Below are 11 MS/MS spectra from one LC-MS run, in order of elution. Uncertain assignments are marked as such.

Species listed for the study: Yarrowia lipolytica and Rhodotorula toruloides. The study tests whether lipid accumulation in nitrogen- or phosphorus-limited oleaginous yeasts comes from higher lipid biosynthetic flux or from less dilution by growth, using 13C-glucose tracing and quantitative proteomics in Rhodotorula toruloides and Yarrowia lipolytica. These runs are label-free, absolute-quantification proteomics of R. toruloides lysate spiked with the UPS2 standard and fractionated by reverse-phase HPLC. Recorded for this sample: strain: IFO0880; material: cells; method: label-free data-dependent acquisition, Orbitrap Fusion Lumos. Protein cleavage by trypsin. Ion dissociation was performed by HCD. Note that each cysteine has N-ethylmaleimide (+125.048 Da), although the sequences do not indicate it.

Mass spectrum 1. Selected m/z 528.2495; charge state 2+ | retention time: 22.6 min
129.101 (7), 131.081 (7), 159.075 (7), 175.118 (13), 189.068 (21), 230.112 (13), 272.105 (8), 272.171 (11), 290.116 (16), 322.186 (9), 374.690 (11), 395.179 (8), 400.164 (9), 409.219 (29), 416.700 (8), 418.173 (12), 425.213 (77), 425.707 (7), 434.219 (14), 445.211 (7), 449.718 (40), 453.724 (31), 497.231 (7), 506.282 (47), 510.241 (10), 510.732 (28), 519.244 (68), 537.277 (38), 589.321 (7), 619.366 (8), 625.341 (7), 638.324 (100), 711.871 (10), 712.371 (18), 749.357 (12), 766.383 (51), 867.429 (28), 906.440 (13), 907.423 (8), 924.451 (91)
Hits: {"MGTQTQSFR": 0.99}
Observed mass: 1054.484 Da
Assignments: 131.081 -> GT-28 internal, 159.075 -> GT internal, 175.118 -> y1, 189.068 -> b2, 230.112 -> TQ internal, 272.105 -> b3-18, 290.116 -> b3, 322.186 -> y2, 374.690 -> y6-18^2, 400.164 -> b4-18, 409.219 -> y3, 418.173 -> b4, 425.213 -> y7-18^2, 425.707 -> y7-17^2, 434.219 -> y7^2, 453.724 -> y8-18^2, 519.244 -> precursor-18^2, 537.277 -> y4, 638.324 -> y5, 749.357 -> y6-17, 766.383 -> y6, 867.429 -> y7, 906.440 -> y8-18, 907.423 -> y8-17, 924.451 -> y8

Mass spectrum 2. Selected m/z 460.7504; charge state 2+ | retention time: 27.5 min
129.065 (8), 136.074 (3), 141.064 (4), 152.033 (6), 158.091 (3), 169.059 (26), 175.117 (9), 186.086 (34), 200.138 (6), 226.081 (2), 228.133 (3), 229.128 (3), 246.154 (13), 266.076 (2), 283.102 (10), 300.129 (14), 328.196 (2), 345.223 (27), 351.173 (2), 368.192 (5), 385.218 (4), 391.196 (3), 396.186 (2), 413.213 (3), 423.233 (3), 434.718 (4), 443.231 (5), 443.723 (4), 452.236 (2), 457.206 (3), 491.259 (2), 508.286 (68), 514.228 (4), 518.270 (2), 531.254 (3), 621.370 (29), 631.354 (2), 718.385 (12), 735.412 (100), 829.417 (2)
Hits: {"GQNLYVAR": 0.99}
Observed mass: 919.486 Da
Assignments: 136.074 -> imm Y, 158.091 -> a2, 169.059 -> b2-17, 175.117 -> y1, 186.086 -> b2, 200.138 -> NL-28 internal, 228.133 -> NL internal, 229.128 -> y2-17, 246.154 -> y2, 283.102 -> b3-17, 300.129 -> b3, 328.196 -> y3-17, 345.223 -> y3, 385.218 -> a4, 391.196 -> NLY internal, 396.186 -> b4-17, 413.213 -> b4, 452.236 -> precursor-17^2, 491.259 -> y4-17, 508.286 -> y4, 621.370 -> y5, 718.385 -> y6-17, 735.412 -> y6

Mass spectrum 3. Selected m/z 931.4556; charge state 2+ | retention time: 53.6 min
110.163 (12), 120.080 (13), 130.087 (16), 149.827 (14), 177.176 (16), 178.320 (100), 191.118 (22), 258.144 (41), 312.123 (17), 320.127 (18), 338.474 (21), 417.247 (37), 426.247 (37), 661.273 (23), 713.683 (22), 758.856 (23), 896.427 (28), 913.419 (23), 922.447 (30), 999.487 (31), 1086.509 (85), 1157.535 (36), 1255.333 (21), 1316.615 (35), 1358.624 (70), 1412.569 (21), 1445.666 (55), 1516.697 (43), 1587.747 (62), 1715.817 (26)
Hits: {"SRGFGYVEFTTAEAAQK": 0.90}
Observed mass: 1860.897 Da
Assignments: 120.080 -> imm F, 130.087 -> y1-17, 258.144 -> y2-17, 417.247 -> y4, 758.856 -> b14^2, 896.427 -> b8, 922.447 -> precursor-18^2, 1316.615 -> b12, 1445.666 -> b13, 1516.697 -> b14, 1587.747 -> b15, 1715.817 -> b16

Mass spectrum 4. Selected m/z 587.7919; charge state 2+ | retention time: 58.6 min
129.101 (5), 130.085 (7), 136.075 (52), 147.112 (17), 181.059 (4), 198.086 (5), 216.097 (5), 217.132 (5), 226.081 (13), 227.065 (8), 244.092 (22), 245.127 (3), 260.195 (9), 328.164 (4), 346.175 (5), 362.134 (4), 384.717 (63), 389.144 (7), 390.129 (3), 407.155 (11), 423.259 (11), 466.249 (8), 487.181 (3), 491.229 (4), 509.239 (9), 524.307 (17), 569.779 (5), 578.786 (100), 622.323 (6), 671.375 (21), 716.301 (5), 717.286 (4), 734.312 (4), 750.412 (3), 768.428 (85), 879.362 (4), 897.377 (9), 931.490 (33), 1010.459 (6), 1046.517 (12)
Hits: {"QDYPFTYIK": 0.99}
From protein: Acetolactate synthase (FGENESH: predicted gene_7.528, A0A0K3CI38); Location: 474-482; Observed mass: 1173.569 Da
Assignments: 129.101 -> y1-18, 130.085 -> y1-17, 136.075 -> imm Y, 147.112 -> y1, 216.097 -> a2, 217.132 -> PF-28 internal, 226.081 -> b2-18, 227.065 -> b2-17, 244.092 -> b2, 245.127 -> PF internal, 260.195 -> y2, 328.164 -> PFT-18 internal, 346.175 -> PFT internal, 384.717 -> y6^2, 389.144 -> b3-18, 390.129 -> b3-17, 407.155 -> b3, 423.259 -> y3, 466.249 -> y7^2, 487.181 -> b4-17, 509.239 -> YPFT internal, 524.307 -> y4, 578.786 -> precursor-18^2, 622.323 -> PFTYI internal, 671.375 -> y5, 734.312 -> b6-18, 750.412 -> y6-18, 768.428 -> y6, 897.377 -> b7-18, 931.490 -> y7, 1010.459 -> b8-18, 1046.517 -> y8

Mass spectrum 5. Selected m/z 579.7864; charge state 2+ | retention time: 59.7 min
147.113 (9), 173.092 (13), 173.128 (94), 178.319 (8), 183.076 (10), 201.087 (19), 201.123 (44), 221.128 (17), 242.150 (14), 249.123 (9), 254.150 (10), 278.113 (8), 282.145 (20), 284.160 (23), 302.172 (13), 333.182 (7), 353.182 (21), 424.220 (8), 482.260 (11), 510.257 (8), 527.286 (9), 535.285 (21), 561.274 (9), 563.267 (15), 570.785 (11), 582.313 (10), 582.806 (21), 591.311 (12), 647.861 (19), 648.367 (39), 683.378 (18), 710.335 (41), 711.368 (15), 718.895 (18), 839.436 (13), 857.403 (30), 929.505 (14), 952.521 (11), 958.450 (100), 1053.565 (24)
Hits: {"SITFFTEADK": 0.99}
Observed mass: 1157.558 Da
Assignments: 147.113 -> y1, 173.092 -> EA-28 internal, 173.128 -> a2, 183.076 -> EA-18 internal, 201.087 -> EA internal, 201.123 -> b2, 221.128 -> TF-28 internal, 249.123 -> TF internal, 284.160 -> b3-18, 302.172 -> b3, 563.267 -> y5, 570.785 -> precursor-18^2, 710.335 -> y6, 857.403 -> y7, 958.450 -> y8

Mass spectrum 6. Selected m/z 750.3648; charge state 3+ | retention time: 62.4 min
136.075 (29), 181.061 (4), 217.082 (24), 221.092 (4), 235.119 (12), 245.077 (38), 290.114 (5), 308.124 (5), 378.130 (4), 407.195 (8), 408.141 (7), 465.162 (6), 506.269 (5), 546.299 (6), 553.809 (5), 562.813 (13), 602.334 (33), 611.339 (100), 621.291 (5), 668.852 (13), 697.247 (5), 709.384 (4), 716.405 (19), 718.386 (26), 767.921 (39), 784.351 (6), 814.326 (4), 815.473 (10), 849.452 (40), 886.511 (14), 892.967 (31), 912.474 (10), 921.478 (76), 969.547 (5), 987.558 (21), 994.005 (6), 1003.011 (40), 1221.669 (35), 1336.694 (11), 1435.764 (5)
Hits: {"DEYGSYVVDPHTAVGLSVANR": 0.99}
Observed mass: 2248.073 Da
Assignments: 136.075 -> imm Y, 217.082 -> a2, 221.092 -> YG internal, 235.119 -> PH internal, 245.077 -> b2, 290.114 -> YGS-18 internal, 308.124 -> YGS internal, 407.195 -> GSYV internal, 408.141 -> b3, 465.162 -> b4, 506.269 -> PHTAV internal, 546.299 -> y5, 553.809 -> y11-18^2, 562.813 -> y11^2, 602.334 -> y12-18^2, 611.339 -> y12^2, 668.852 -> y13^2, 697.247 -> b6-18, 709.384 -> y14-18^2, 716.405 -> y7, 718.386 -> y14^2, 767.921 -> y15^2, 814.326 -> b7, 815.473 -> y8, 849.452 -> y16^2, 886.511 -> y9, 892.967 -> y17^2, 912.474 -> y18-18^2, 921.478 -> y18^2, 969.547 -> y10-18, 987.558 -> y10, 994.005 -> y19-18^2, 1003.011 -> y19^2, 1221.669 -> y12, 1336.694 -> y13, 1435.764 -> y14

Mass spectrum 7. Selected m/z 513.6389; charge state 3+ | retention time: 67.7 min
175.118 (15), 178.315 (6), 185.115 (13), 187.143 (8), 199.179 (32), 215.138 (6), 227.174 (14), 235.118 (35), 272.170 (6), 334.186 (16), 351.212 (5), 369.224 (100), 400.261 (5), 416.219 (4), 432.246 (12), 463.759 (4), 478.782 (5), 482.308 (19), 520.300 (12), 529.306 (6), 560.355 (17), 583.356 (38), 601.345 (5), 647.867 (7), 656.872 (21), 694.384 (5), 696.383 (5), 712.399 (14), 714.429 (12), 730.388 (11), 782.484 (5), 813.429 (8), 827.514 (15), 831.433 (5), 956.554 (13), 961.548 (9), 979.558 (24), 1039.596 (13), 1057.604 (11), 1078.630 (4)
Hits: {"LLPHVPGLETLPPR": 0.99}
From protein: BY PROTMAP: gi|472586996|gb|EMS24495.1| glucose inhibited division protein A [Rhodosporidium toruloides NP11] gi|647394819|emb|CDR36053.1| RHTO0S01e13168g1_1 [Rhodosporidium toruloides] (FGENESH: predicted gene_2.322, A0A0K3C9J3); Location: 578-591; Observed mass: 1537.895 Da
Assignments: 175.118 -> y1, 185.115 -> y3^2, 187.143 -> TL-28 internal, 199.179 -> a2, 215.138 -> TL internal, 227.174 -> b2, 235.118 -> PH internal, 272.170 -> y2, 334.186 -> PHV internal, 351.212 -> y3-18, 369.224 -> y3, 478.782 -> b9^2, 482.308 -> y4, 520.300 -> b10-18^2, 529.306 -> b10^2, 560.355 -> b5, 583.356 -> y5, 601.345 -> PHVPGL internal, 647.867 -> y12-18^2, 656.872 -> y12^2, 694.384 -> y6-18, 712.399 -> y6, 714.429 -> b7, 827.514 -> b8, 956.554 -> b9, 961.548 -> y9-18, 979.558 -> y9, 1039.596 -> b10-18, 1057.604 -> b10, 1078.630 -> y10

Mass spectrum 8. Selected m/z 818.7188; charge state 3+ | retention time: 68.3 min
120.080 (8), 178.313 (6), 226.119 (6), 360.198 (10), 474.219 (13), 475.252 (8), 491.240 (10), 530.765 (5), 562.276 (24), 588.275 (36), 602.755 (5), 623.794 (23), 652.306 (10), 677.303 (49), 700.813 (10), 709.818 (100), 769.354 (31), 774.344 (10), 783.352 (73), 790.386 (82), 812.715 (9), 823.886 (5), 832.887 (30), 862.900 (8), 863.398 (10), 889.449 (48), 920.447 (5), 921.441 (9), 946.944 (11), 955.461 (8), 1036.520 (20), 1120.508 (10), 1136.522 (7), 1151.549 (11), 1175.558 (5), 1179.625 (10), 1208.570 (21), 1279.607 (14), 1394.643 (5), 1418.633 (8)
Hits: {"LTGHQTHGDLDAGDFVLDAMGQR": 0.99}
Observed mass: 2453.135 Da
Assignments: 120.080 -> imm F, 360.198 -> y3, 474.219 -> b9^2, 475.252 -> DFVL internal, 491.240 -> y4, 530.765 -> b10^2, 562.276 -> y5, 588.275 -> b11^2, 623.794 -> b12^2, 652.306 -> b13^2, 677.303 -> y6, 700.813 -> b14-18^2, 709.818 -> b14^2, 774.344 -> b15-18^2, 783.352 -> b15^2, 790.386 -> y7, 812.715 -> precursor-18^3, 823.886 -> b16-18^2, 832.887 -> b16^2, 889.449 -> y8, 946.944 -> b18^2, 1036.520 -> y9, 1120.508 -> y21^2, 1151.549 -> y10, 1208.570 -> y11, 1279.607 -> y12, 1394.643 -> y13, 1418.633 -> b14

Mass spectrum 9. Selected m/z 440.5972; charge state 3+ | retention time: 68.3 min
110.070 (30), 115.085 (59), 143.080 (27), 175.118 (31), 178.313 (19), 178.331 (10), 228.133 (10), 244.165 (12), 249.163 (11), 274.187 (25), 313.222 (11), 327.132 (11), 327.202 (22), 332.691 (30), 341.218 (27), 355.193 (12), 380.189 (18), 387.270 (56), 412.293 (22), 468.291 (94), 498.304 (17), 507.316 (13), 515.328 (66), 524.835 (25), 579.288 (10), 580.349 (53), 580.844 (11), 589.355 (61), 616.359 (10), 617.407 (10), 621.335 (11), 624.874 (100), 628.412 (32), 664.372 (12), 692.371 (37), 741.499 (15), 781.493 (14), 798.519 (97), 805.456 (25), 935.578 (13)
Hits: {"AAELHGLLQLVR": 0.99}
Observed mass: 1318.770 Da
Assignments: 110.070 -> imm H, 115.085 -> a2, 143.080 -> b2, 175.118 -> y1, 274.187 -> y2, 341.218 -> QLV internal, 380.189 -> ELH internal, 387.270 -> y3, 468.291 -> y8^2, 498.304 -> y4-17, 515.328 -> y4, 524.835 -> y9^2, 579.288 -> b6, 580.349 -> y10-18^2, 580.844 -> y10-17^2, 589.355 -> y10^2, 616.359 -> y11-17^2, 624.874 -> y11^2, 628.412 -> y5, 664.372 -> a7, 692.371 -> b7, 741.499 -> y6, 781.493 -> y7-17, 798.519 -> y7, 805.456 -> b8, 935.578 -> y8

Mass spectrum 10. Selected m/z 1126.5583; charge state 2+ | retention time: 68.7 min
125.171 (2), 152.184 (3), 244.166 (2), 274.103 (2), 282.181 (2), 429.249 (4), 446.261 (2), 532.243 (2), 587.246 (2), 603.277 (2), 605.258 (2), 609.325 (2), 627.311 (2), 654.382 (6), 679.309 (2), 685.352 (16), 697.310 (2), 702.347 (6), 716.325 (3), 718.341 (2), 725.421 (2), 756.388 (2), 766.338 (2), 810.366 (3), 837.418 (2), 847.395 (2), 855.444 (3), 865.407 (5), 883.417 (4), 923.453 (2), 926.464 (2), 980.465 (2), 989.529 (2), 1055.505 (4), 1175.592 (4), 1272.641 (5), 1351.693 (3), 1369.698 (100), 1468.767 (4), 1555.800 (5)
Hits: {"LFSEGYSVPPGETYAPIEAPK": 0.90}
Observed mass: 2251.102 Da
Assignments: 244.166 -> y2, 274.103 -> SEG internal, 282.181 -> API internal, 654.382 -> y6, 679.309 -> b6-18, 685.352 -> y13^2, 725.421 -> y7, 766.338 -> b7-18, 865.407 -> b8-18, 883.417 -> b8, 980.465 -> b9, 989.529 -> y9, 1175.592 -> y11, 1272.641 -> y12, 1351.693 -> y13-18, 1369.698 -> y13, 1468.767 -> y14, 1555.800 -> y15

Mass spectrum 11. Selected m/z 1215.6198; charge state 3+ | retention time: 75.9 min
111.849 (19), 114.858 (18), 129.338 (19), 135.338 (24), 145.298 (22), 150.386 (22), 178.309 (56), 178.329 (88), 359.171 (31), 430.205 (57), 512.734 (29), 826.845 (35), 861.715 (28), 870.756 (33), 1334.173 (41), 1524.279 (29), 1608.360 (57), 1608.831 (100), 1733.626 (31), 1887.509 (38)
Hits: {"NPFAPAPGIIIPQTQPKPEPGPSM[Oxidation]NELASNAFAAR": 0.60}
Observed mass: 3643.838 Da
Assignments: 359.171 -> b3, 430.205 -> b4, 1334.173 -> y25^2, 1524.279 -> y29^2, 1608.360 -> y31^2